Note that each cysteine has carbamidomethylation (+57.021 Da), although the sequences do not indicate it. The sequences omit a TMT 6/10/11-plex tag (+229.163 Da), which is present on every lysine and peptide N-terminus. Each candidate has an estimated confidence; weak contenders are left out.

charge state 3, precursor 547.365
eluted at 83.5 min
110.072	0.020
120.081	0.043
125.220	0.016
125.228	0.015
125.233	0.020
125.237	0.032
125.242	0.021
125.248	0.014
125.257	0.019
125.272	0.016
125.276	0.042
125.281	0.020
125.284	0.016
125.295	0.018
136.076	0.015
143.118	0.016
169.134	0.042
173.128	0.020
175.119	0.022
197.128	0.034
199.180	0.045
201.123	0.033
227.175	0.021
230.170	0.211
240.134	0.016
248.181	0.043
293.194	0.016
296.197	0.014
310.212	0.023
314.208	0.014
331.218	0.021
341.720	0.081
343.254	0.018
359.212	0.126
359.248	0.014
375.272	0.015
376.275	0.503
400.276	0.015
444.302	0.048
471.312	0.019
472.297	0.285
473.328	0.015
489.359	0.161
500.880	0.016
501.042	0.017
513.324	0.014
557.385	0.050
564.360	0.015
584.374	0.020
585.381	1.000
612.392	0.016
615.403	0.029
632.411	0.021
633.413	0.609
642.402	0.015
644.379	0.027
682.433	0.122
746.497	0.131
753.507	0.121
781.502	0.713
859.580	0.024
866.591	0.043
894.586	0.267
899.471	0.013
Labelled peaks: [(169.134, "int PV-CO"), (173.128, "int IS-CO"), (197.128, "int PV"), (199.180, "int LL-CO"), (201.123, "int IS"), (227.175, "int LL"), (230.170, "cleaved tag"), (296.197, "int LIS-H2O"), (310.212, "int LPV"), (314.208, "int LIS"), (331.218, "a(1)"), (359.212, "b(1)"), (359.248, "y(1)-NH3"), (376.275, "y(1)"), (444.302, "a(2)"), (471.312, "y(7)-NH3^2+"), (472.297, "b(2)"), (489.359, "y(2)"), (557.385, "a(3)"), (585.381, "b(3)"), (615.403, "y(4)-H2O"), (633.413, "y(4)"), (682.433, "b(4)"), (746.497, "y(5)"), (753.507, "a(5)"), (781.502, "b(5)"), (859.580, "y(6)"), (866.591, "a(6)"), (894.586, "b(6)")]
Candidates, best first:
#1 ELLPVLISGIK (confident)
Modified residues: only the fixed ones
Theoretical neutral mass: 1639.0690 Da
Share of listed intensity explained: 86%
Cleavages seen: 9 of 10
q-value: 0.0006
Source protein: Vinculin (VCL, A0A8C5CMJ8)
Taxon: Gadus morhua
Precursor neutral mass: 1639.073 Da
Order not fixed by the main ion series: S8-G9

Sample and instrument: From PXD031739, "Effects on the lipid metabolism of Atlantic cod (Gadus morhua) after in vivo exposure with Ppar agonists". In terms of species, the sample is from Gadus morhua. Sample conditions: material: liver. Cleaved with trypsin. Instrument: Q Exactive (fragmentation by HCD).